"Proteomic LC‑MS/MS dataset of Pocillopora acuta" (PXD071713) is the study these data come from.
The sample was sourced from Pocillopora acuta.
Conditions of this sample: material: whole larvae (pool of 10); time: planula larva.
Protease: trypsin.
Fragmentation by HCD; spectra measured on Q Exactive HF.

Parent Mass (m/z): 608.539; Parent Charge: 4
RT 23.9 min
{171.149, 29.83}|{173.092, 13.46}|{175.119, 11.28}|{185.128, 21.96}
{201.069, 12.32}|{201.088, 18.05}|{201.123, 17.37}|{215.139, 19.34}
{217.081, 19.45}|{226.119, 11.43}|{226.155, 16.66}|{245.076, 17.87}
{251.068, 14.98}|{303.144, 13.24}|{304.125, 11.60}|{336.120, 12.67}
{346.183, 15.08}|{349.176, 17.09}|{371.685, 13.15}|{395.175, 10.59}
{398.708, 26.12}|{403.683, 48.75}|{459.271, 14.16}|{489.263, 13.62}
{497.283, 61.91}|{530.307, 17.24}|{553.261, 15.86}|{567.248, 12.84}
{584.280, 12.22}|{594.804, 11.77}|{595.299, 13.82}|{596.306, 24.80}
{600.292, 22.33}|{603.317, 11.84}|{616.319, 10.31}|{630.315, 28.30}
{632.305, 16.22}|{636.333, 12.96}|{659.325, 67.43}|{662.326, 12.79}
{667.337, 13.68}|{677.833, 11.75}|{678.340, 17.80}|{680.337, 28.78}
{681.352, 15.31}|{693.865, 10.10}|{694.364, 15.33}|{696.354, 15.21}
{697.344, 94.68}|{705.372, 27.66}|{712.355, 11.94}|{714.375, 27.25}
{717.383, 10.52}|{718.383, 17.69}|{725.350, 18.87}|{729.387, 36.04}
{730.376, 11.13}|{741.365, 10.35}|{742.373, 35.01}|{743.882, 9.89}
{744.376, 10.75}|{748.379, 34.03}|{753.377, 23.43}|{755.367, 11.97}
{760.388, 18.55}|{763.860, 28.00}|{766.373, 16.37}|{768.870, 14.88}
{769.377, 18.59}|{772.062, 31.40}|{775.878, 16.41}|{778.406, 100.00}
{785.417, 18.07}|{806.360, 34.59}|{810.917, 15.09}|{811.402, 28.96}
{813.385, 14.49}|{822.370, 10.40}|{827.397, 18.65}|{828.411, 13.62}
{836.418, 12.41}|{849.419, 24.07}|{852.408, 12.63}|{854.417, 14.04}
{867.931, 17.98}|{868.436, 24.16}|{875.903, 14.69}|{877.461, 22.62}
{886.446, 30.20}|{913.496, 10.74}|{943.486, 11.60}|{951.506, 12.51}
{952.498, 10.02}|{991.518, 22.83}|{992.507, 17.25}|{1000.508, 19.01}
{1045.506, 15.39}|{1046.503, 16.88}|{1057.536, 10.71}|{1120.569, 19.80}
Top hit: YRPAGNM[Oxidation]VGDYAENVPKGSFDK
Confidence in the match: high, 99%
Other candidates: n/a
Mods: oxidation on M7
Chemical formula: C106H159N29O35S
Precursor neutral mass: 2430.127 Da
Order not fixed by the main ion series: Y1-N6, G9-D10, N14-V15, G18-K22
Marked peaks:
  226.119 int PAG
  303.144 b2-NH3
  336.120 int GDY
  395.175 b7-NH3++
  403.683 b7++
  553.261 y5
  596.306 y11++
  632.305 int PKGSFD
  659.325 b6
  677.833 y12++
  678.340 y12++ isotope
  681.352 y6
  760.388 y7-H2O
  763.860 y14++
  778.406 y7
  806.360 b7
  813.385 y15++
  875.903 b16++
  991.518 y9
  1120.569 y10